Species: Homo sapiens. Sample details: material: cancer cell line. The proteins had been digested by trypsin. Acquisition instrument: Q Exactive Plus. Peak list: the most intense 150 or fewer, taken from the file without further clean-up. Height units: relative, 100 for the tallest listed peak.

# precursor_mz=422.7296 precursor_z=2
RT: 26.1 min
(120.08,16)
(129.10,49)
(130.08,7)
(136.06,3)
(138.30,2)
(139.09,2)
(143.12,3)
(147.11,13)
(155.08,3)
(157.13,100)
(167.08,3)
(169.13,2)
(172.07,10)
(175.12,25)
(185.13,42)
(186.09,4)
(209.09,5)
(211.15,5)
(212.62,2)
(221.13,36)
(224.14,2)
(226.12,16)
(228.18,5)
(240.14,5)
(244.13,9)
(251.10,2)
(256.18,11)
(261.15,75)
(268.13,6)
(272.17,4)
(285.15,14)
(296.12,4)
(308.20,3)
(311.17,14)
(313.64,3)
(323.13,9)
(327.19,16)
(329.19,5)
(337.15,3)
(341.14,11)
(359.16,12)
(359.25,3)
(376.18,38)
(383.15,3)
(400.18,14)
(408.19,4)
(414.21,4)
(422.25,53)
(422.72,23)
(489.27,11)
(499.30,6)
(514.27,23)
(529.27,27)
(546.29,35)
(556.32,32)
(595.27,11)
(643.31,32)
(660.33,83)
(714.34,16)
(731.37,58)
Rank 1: LANGLDNK (high, 99%)
Theoretical neutral mass: 843.4450 Da | Share of listed intensity explained: 60% | Backbone bonds with an ion: 7 of 7 | Species: Homo sapiens | Measured neutral mass: 843.445 Da | Termini: one end was not made by the enzyme | Order taken from the database: none
Assigned peaks: 147.11 is y1 +K, 261.15 is y2 +N, 376.18 is y3 +D, 489.27 is y4 +L, 546.29 is y5 +G, 660.33 is y6 +N, 731.37 is y7 +A, 185.13 is b2 +LA, 129.10 is y1-H2O, 244.13 is y2-NH3, 359.16 is y3-NH3, 643.31 is y6-NH3, 714.34 is y7-NH3, 157.13 is a2, 414.21 is precursor-NH3^2+, 172.07 is internal NG, 186.09 is internal AN, 285.15 is internal NGL, 400.18 is internal NGLD